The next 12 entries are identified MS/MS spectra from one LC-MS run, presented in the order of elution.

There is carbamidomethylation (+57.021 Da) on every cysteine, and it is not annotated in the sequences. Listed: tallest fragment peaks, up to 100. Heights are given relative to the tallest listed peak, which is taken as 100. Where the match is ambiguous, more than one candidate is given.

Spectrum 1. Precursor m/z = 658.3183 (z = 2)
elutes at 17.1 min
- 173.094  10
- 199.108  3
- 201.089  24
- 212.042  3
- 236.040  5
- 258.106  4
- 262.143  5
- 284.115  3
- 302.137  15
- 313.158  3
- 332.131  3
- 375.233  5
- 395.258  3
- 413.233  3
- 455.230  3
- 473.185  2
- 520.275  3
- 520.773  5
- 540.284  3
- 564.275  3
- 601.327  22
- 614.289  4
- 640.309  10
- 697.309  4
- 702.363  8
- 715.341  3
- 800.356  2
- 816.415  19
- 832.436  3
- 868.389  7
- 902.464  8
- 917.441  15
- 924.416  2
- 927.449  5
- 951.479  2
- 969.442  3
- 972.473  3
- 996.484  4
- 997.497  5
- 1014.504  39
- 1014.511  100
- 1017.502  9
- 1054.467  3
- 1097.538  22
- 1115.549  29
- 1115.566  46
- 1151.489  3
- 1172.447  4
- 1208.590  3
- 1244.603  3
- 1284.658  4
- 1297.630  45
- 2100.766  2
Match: AETPTNTPELDK (99%)
PTMs: none | Monoisotopic mass: 1314.6303 Da | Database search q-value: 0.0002 | Residues the ladder does not order: P8-E9, D11-K12
Labelled peaks: 262.14 = y2; 375.23 = y3; 601.33 = y5; 702.36 = y6; 816.42 = y7; 917.44 = y8; 1014.51 = y9; 1115.57 = y10; 1244.60 = y11; 201.09 = b2; 302.14 = b3; 614.29 = b6; 715.34 = b7; 996.48 = y9-H2O; 997.50 = y9-NH3; 1097.54 = y10-H2O; 284.12 = b3-H2O; 697.31 = b7-H2O; 924.42 = b9-NH3; 1151.49 = b11-H2O; 173.09 = a2; 199.11 = TP internal; 313.16 = PTN internal

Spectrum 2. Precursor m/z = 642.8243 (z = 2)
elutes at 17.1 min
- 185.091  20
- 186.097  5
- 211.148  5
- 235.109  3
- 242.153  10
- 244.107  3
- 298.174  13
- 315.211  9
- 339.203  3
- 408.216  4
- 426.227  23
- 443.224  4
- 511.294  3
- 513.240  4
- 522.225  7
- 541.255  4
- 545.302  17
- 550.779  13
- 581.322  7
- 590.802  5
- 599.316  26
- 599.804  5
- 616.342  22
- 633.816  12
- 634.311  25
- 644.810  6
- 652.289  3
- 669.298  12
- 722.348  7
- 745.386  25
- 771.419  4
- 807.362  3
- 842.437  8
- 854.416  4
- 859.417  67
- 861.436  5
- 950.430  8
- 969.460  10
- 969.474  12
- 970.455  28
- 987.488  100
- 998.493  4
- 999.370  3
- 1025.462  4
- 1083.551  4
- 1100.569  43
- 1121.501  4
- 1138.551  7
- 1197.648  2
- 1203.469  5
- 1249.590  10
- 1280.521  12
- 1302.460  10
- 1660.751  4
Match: SPIQNEANNGLK (99%)
PTMs: none | Monoisotopic mass: 1283.6470 Da | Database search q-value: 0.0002 | Residues the ladder does not order: N9-G10
Labelled peaks: 545.30 = y5; 616.34 = y6; 745.39 = y7; 859.42 = y8; 987.49 = y9; 1100.57 = y10; 550.78 = y10 2+; 1197.65 = y11; 599.32 = y11 2+; 185.09 = b2; 298.17 = b3; 426.23 = b4; 854.42 = b8; 1025.46 = b10; 1138.55 = b11; 969.47 = y9-H2O; 970.46 = y9-NH3; 1083.55 = y10-NH3; 590.80 = y11-NH3 2+; 408.22 = b4-H2O; 652.29 = b6-NH3; 722.35 = b7-H2O; 950.43 = b9-H2O; 1121.50 = b11-NH3; 633.82 = p-H2O 2+; 634.31 = p-NH3 2+; 242.15 = IQ internal; 339.20 = PIQ internal; 186.10 = b2 iso1

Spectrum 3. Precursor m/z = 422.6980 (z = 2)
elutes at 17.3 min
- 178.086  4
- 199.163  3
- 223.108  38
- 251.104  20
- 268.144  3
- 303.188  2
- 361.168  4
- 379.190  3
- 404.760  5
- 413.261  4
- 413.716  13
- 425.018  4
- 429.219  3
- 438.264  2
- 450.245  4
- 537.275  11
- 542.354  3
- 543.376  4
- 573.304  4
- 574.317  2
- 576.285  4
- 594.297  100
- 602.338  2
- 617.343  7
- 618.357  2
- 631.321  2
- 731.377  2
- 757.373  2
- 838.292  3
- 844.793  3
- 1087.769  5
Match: SYGSFQR (99%)
PTMs: none | Monoisotopic mass: 843.3875 Da | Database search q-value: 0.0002 | Residues the ladder does not order: Q6-R7
Labelled peaks: 303.19 = y2; 450.25 = y3; 537.28 = y4; 594.30 = y5; 757.37 = y6; 379.19 = y6 2+; 251.10 = b2; 576.29 = y5-H2O; 223.11 = a2

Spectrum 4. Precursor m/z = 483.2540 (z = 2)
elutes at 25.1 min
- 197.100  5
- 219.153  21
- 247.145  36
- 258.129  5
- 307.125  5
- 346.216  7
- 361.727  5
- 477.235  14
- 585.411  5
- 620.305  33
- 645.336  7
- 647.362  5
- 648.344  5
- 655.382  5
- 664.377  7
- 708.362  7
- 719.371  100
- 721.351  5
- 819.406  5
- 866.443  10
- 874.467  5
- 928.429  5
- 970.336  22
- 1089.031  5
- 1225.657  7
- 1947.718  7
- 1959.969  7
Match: VFVMGEVGK (99%)
PTMs: none | Monoisotopic mass: 964.5052 Da | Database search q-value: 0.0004 | Residues the ladder does not order: M4-G8
Labelled peaks: 620.31 = y6; 719.37 = y7; 866.44 = y8; 247.15 = b2; 346.22 = b3; 819.41 = b8; 219.15 = a2

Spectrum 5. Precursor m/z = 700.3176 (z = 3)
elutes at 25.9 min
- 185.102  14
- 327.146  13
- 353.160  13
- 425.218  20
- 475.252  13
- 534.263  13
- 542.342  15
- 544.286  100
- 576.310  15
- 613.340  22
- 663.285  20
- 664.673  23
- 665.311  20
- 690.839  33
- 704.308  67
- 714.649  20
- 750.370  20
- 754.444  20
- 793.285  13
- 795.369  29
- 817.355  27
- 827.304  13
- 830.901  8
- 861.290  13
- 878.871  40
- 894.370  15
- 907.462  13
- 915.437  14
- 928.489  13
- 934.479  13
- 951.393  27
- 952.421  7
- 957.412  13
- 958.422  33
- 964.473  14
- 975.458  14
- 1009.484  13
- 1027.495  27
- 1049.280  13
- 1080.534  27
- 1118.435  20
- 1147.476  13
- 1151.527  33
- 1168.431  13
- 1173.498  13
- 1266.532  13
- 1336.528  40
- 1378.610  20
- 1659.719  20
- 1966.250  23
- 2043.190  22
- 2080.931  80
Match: QTLPAHDPDCFLCPGNTR (90%)
PTMs: only the fixed ones | Monoisotopic mass: 2097.9360 Da | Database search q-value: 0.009 | Residues the ladder does not order: Q1-L3, A5-D7, P8-D9, F11-L12, P14-R18
Labelled peaks: 544.29 = y5; 704.31 = y6; 964.47 = y8; 1336.53 = y11; 1659.72 = y14; 878.87 = y15 2+; 975.46 = b9; 957.41 = b9-H2O; 958.42 = b9-NH3; 1118.44 = b10-NH3; 1378.61 = b12-NH3

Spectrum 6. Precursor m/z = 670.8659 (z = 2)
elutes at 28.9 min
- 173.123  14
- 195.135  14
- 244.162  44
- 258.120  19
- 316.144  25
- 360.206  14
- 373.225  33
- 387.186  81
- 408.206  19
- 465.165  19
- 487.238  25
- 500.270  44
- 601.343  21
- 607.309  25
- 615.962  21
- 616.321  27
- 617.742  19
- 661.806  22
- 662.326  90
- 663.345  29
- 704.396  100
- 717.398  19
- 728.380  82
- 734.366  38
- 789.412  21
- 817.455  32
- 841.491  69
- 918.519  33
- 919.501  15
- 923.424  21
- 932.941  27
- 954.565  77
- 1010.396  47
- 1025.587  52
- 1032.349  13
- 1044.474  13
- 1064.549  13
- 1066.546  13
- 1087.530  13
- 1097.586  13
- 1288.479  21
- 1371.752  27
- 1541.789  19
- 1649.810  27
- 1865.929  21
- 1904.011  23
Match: SDIALIQIQDPK (99%)
PTMs: none | Monoisotopic mass: 1339.7347 Da | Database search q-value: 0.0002 | Residues the ladder does not order: S1-I3, Q7-I8, Q9-D10, P11-K12
Labelled peaks: 244.16 = y2; 487.24 = y4; 728.38 = y6; 841.49 = y7; 954.57 = y8; 1025.59 = y9; 316.14 = b3; 387.19 = b4; 500.27 = b5; 1097.59 = b10

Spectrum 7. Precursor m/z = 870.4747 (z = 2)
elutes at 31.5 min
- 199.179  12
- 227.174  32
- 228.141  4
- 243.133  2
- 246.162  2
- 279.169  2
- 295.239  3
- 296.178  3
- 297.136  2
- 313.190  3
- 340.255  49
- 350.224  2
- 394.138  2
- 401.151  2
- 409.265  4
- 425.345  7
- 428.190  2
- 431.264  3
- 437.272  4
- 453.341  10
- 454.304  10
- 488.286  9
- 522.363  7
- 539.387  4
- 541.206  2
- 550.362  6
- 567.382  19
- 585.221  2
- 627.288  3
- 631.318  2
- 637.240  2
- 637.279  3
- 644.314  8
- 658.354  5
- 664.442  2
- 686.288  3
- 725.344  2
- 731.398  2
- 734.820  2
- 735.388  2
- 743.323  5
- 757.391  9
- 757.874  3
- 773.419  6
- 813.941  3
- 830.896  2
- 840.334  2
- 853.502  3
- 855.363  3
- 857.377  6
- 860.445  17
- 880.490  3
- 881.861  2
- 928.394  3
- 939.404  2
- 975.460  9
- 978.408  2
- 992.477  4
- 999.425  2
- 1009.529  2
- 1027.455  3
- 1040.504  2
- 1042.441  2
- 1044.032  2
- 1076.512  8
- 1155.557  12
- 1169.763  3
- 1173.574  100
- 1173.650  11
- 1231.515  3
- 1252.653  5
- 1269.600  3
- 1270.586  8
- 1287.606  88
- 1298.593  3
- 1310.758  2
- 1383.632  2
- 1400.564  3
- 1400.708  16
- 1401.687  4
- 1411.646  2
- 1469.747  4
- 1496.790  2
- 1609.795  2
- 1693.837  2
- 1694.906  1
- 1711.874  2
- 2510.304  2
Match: LLLINPTDSDAVGNAVK (99%)
PTMs: none | Monoisotopic mass: 1738.9465 Da | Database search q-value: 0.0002 | Residues the ladder does not order: D10-V12, N14-K17
Labelled peaks: 431.26 = y4; 488.29 = y5; 773.42 = y8; 860.45 = y9; 975.46 = y10; 1076.51 = y11; 1173.57 = y12; 1287.61 = y13; 644.31 = y13 2+; 1400.71 = y14; 757.39 = y15 2+; 813.94 = y16 2+; 227.17 = b2; 340.26 = b3; 453.34 = b4; 567.38 = b5; 664.44 = b6; 880.49 = b8; 1252.65 = b12; 1155.56 = y12-H2O; 1269.60 = y13-H2O; 1270.59 = y13-NH3; 1383.63 = y14-NH3; 1496.79 = y15-NH3; 1609.80 = y16-NH3; 550.36 = b5-NH3; 199.18 = a2; 425.35 = a4; 539.39 = a5; 454.30 = LLIN internal

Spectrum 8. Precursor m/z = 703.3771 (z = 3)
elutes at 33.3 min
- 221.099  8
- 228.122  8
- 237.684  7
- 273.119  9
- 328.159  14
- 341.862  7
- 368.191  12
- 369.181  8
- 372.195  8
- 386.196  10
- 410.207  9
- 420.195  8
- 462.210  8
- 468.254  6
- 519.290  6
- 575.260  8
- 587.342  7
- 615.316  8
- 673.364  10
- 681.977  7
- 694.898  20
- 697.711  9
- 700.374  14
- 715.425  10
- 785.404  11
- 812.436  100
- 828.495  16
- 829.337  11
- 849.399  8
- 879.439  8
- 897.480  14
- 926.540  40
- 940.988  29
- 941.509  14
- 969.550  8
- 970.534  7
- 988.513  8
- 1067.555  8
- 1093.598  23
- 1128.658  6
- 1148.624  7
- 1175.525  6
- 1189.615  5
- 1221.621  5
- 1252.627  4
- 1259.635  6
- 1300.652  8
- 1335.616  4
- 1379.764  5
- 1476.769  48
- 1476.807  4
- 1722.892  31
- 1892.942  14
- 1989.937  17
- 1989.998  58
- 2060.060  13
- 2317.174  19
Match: LNSAVFPSAQGGPLMHVIAAK (90%)
PTMs: none | Monoisotopic mass: 2107.1248 Da | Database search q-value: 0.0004 | Residues the ladder does not order: L1-N2, S8-A9, G11-K21
Labelled peaks: 1093.60 = y11; 1221.62 = y12; 1379.76 = y14; 1476.81 = y15; 812.44 = y16 2+; 1722.89 = y17; 897.48 = y18 2+; 940.99 = y19 2+; 228.12 = b2; 386.20 = b4; 368.19 = b4-H2O; 369.18 = b4-NH3; 468.25 = b5-NH3; 615.32 = b6-NH3; 697.71 = p-NH3 3+; 273.12 = NSA internal

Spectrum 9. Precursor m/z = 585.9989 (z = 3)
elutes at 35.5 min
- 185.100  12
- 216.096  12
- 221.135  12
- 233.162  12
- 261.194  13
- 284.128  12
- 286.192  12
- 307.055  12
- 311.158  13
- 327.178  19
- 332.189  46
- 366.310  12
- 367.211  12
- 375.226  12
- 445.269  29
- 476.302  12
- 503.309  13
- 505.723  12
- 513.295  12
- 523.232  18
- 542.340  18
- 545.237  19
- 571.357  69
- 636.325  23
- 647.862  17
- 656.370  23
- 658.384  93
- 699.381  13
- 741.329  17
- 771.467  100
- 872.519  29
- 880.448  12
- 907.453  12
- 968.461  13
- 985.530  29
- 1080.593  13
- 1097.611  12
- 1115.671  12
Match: IFALPVNETISPVISR (99%)
PTMs: none | Monoisotopic mass: 1754.9931 Da | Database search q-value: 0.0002 | Residues the ladder does not order: I1-A3, V6-E8, P12-V13, I14-R16
Labelled peaks: 375.23 = y3; 571.36 = y5; 286.19 = y5 2+; 658.38 = y6; 771.47 = y7; 872.52 = y8; 656.37 = y12 2+; 332.19 = b3; 445.27 = b4; 542.34 = b5; 985.53 = b9; 1097.61 = y10-H2O; 647.86 = y12-NH3 2+; 1080.59 = b10-H2O; 233.16 = a2

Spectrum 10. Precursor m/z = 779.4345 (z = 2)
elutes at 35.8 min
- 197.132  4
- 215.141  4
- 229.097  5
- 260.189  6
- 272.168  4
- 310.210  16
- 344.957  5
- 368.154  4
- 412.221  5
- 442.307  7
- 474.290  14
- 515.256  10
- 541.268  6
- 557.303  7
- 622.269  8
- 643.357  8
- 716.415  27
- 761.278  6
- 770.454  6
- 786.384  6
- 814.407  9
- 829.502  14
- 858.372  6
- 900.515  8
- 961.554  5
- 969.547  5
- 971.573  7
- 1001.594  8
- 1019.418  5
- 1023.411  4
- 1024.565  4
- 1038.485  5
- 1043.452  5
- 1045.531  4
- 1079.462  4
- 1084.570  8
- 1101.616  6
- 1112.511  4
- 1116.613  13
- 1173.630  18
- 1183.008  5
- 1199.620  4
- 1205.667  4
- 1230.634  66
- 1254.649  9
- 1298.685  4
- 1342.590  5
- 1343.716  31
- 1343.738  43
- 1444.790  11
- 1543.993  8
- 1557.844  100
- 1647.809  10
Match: ITLGGDTAIELDVLK (99%)
PTMs: none | Monoisotopic mass: 1556.8661 Da | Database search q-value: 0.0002 | Residues the ladder does not order: E10-L11, L14-K15
Labelled peaks: 260.19 = y2; 474.29 = y4; 716.42 = y6; 829.50 = y7; 900.52 = y8; 1001.59 = y9; 1116.61 = y10; 1173.63 = y11; 1230.63 = y12; 1343.74 = y13; 1444.79 = y14; 215.14 = b2; 557.30 = b6; 1084.57 = b11; 1199.62 = b12; 1298.69 = b13; 197.13 = b2-H2O; 310.21 = b3-H2O; 770.45 = p-H2O 2+

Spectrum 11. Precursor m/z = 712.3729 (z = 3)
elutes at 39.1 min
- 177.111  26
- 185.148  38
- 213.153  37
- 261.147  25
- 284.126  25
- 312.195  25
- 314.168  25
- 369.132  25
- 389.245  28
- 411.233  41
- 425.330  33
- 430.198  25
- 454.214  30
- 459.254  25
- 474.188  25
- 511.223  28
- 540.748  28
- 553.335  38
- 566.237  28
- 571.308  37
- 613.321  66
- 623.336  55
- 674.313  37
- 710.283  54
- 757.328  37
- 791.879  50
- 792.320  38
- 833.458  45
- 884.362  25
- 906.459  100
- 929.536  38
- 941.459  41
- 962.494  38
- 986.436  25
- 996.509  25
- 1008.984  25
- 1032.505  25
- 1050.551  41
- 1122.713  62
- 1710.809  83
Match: VLLVQGTAFNWPWPDHVR (90%)
PTMs: none | Monoisotopic mass: 2134.1112 Da | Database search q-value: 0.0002 | Residues the ladder does not order: V1-L2, L3-V4, G6-F9, N10-W11, P12-W13, P14-D15, H16-R18
Labelled peaks: 411.23 = y3; 623.34 = y5; 906.46 = y7; 791.88 = y13 2+; 1710.81 = y14; 213.15 = b2; 929.54 = b9

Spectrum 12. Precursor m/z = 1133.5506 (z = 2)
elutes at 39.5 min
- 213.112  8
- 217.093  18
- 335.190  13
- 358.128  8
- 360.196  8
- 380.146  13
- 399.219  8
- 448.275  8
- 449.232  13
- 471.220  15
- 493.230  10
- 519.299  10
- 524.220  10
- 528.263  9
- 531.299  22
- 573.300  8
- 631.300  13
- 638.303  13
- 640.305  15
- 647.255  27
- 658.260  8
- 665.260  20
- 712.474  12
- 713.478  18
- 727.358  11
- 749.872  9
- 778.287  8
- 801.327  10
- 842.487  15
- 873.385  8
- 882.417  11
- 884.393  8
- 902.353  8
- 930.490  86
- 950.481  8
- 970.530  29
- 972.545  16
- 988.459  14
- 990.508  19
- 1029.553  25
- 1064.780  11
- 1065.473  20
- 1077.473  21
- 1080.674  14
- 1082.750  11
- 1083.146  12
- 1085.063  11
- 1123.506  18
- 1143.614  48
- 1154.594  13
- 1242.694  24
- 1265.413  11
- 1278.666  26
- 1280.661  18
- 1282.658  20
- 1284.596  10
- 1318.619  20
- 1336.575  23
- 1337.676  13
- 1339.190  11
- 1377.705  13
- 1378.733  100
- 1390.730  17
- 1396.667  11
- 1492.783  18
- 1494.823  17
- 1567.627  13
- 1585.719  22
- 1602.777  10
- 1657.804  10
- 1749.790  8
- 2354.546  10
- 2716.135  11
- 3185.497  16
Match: SEYLGDPDFVNVPWQALTSK (99%)
PTMs: none | Monoisotopic mass: 2265.0954 Da | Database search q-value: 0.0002 | Residues the ladder does not order: S1-Y3, G5-D6, P7-F9, P13-Q15, T18-K20
Labelled peaks: 335.19 = y3; 448.28 = y4; 519.30 = y5; 930.49 = y8; 1029.55 = y9; 1143.61 = y10; 1242.69 = y11; 380.15 = b3; 493.23 = b4; 665.26 = b6; 1123.51 = b10; 1336.58 = b12; 647.26 = b6-H2O; 1318.62 = b12-H2O

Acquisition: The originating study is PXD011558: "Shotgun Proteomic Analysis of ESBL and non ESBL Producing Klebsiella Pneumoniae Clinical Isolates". The origin of the sample is Klebsiella pneumoniae subsp. pneumoniae KP5-1. Proteins reduced with DTT, alkylated with iodoacetamide and digested overnight with trypsin at 37°C; analysed by shotgun LC-MS/MS on a TripleTOF 5600. Digestion protease: trypsin. Which instrument? TripleTOF 5600.